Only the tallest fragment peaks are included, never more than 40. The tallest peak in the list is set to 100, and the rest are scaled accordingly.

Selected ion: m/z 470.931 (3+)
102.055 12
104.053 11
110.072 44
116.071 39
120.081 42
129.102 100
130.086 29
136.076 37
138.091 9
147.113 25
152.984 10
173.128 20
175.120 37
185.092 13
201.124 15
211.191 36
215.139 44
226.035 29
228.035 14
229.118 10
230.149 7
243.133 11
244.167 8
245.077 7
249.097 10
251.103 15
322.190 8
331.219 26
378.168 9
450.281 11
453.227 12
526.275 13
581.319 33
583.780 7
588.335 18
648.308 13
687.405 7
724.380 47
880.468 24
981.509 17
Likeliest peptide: KTTVTGVE[Methyl]MFRK
Estimated confidence: probable, 90%
Other contenders: -
PTMs: methylation on E8 | Theoretical neutral mass: 1409.7701 Da | Matched intensity: 42% | Bonds covered: 8 of 11 | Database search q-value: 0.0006 | Species: Bacillus subtilis | Residues whose order the peaks leave open: K1-T2, T3-V4, F10-R11
Annotation: 104.053 immonium M, 120.081 immonium F, 129.102 y1-18, 130.086 y1-17, 147.113 y1, 230.149 b2, 450.281 y3, 581.319 y4, 588.335 b6, 687.405 b7, 724.380 y5, 880.468 y7, 981.509 y8

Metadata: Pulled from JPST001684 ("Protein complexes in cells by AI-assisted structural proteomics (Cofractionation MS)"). Biological source: Bacillus subtilis subsp. subtilis str. 168. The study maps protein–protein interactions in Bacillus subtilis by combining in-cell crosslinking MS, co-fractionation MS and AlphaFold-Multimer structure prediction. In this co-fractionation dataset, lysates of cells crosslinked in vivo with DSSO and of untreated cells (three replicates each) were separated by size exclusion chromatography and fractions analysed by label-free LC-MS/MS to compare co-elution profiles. The digestion used trypsin. Analysis was carried out on Q Exactive.